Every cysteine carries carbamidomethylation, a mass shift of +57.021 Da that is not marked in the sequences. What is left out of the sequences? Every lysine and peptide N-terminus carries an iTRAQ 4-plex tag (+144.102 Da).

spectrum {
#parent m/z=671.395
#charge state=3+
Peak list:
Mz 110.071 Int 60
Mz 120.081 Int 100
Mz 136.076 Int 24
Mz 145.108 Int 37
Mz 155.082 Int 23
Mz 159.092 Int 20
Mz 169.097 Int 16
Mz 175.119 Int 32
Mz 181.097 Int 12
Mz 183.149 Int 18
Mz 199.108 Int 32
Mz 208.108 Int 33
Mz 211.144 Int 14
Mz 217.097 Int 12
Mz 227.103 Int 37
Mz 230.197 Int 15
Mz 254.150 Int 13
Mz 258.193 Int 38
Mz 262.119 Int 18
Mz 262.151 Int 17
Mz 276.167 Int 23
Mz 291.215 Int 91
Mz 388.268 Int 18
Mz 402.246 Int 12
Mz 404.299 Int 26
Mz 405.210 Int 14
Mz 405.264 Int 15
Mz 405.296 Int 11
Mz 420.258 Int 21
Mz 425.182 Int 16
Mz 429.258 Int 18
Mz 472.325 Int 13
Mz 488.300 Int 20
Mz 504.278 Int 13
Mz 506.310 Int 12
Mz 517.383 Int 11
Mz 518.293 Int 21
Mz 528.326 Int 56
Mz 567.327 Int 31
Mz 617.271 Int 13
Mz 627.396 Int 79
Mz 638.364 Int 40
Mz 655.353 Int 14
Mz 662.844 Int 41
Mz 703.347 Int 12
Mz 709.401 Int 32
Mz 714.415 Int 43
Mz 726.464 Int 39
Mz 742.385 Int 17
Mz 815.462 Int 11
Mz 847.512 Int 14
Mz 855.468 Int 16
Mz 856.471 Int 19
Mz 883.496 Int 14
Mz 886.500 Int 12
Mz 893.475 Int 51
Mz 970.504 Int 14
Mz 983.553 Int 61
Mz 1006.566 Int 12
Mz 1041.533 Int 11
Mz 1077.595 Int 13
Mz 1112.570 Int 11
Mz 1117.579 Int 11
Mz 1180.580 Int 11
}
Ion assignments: imm F = 120.08; cleaved tag = 145.11; y1 = 175.12; y2 = 262.15; b3 = 429.26; y4 = 504.28; b4 = 528.33; b5 = 627.40; y6 = 714.42; b6 = 726.46; y7 = 815.46; y8 = 886.50; y9 = 983.55
Best hit: NIGVVVVGFPATPIIESR [0.98]
Modifications: only the fixed ones
Theoretical neutral mass: 2011.1588 Da
Explained intensity: 32%
Backbone bonds with an ion: 11 of 17
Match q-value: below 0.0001
Order not fixed by the main ion series: N1-G3, V7-F9, P13-I14, I15-E16

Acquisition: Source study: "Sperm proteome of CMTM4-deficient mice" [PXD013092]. Sample species: Mus musculus. Sample conditions: material: sperm; itraq mix: Cmtm4 knockout and wild type. Proteolysis was carried out with trypsin. MS instrument: Q Exactive.